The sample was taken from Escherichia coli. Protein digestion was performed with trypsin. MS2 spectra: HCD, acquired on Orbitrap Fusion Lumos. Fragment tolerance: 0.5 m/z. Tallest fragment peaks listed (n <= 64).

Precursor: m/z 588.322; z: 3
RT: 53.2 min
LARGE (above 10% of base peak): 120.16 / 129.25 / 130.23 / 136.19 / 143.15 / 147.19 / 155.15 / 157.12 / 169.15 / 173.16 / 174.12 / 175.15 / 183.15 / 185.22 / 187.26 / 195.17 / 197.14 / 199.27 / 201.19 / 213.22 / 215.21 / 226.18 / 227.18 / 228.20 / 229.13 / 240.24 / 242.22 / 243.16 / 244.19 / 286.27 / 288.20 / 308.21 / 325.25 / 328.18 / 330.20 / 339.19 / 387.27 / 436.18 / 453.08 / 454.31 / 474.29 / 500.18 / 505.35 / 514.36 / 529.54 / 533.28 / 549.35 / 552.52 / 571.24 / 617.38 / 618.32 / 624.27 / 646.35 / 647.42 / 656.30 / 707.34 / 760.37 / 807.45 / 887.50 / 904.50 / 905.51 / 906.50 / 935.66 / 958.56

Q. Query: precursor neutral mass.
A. 1761.944 Da, obtained as 3 × (m/z − 1.00728).

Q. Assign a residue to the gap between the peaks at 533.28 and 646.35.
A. The spacing comes out at 113.07. That corresponds to leucine or isoleucine (L/I), residue mass 113.08.

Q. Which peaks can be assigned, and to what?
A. 175.15 [y1], 387.27 [y3], 617.38 [y5], 807.45 [y6], 904.50 [y7], 453.08 [y7++], 195.17 [b2], 308.21 [b3], 533.28 [b6], 646.35 [b7], 760.37 [b8], 624.27 [b12++], 157.12 [y1-H2O], 887.50 [y7-NH3], 505.35 [a6], 905.51 [y7 isotope]

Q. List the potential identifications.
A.
- GHIPGALNVPW[Trp->Kynurenin]TELVR - 90%

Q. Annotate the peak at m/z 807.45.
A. Identity of m/z 807.45: y6 - the last 6 residues (WTELVR), charge 1+.